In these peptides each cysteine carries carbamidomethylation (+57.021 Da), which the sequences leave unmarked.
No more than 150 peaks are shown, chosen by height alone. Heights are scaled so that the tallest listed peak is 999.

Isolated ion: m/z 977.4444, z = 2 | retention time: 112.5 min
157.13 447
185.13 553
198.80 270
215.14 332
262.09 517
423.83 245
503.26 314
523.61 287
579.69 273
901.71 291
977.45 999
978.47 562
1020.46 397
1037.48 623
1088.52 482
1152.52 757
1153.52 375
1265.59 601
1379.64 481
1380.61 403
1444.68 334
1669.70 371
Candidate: AITCENLDSLEM(+15.99)GEEVK
Confidence in the match: very likely, 90%
Lower-ranked matches: none found
PTMs: oxidation on M12
Theoretical neutral mass: 1952.8707 Da
Precursor error: +1.8 ppm
Bond coverage: 5 of 16
Protein: Uncharacterized lipoprotein aq_1262 (aq_1262, O67301)
Residues: 407-423
Species: Aquifex aeolicus
Neutral mass: 1952.874 Da
Peaks accounted for: y10 at 1152.52, y9 at 1037.48, y11 at 1265.59, b2 at 185.13, int. TC at 262.09, y12 at 1379.64, a2 at 157.13, y9-NH3 at 1020.46, y10 M+1 at 1153.52, y13-CH4SO at 1444.68, int. IT at 215.14

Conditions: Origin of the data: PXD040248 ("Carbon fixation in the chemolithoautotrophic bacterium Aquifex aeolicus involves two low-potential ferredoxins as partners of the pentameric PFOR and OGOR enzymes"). Material from Aquifex aeolicus was analysed. Recorded for this sample: strain: VF5; material: cells; medium: SME mineral medium with thiosulfate under H2/CO2; time: late exponential phase; extract: total protein extract (5% SDS), S-Trap digestion. Proteolytic enzyme: trypsin. Recorded with HCD fragmentation (instrument: Q Exactive).